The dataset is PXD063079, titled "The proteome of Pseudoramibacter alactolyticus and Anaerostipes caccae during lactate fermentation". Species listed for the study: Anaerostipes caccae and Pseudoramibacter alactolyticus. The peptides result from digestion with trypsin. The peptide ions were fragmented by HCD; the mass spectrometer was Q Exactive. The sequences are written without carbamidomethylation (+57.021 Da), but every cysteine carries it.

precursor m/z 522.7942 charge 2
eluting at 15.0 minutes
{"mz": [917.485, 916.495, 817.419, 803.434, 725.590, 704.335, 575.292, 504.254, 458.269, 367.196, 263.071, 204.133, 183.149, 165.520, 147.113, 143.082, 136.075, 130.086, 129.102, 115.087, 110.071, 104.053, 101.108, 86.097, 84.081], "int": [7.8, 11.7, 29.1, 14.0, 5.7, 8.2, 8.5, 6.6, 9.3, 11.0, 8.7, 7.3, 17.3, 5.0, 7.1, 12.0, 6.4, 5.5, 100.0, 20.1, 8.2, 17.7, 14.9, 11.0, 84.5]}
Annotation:
  147.113 y1 +K
  204.133 y2 +G
  367.196 y3 +Y
  504.254 y4 +H
  575.292 y5 +A
  704.335 y6 +E
  817.419 y7 +I
  916.495 y8 +V
  129.102 y1-H2O
  130.086 y1-NH3
  101.108 a1
  84.081 imm(K-NH3)
  86.097 imm(L/I)
  110.071 imm(H)
  136.075 imm(Y)
Proposed peptides:
1. KVIEAHYGK, very strong, 99%
PTMs: none
Chemical formula: C48H77N13O13
Error: -2.4 ppm
Share of listed intensity explained: 73%
Protein's organism: Pseudoramibacter alactolyticus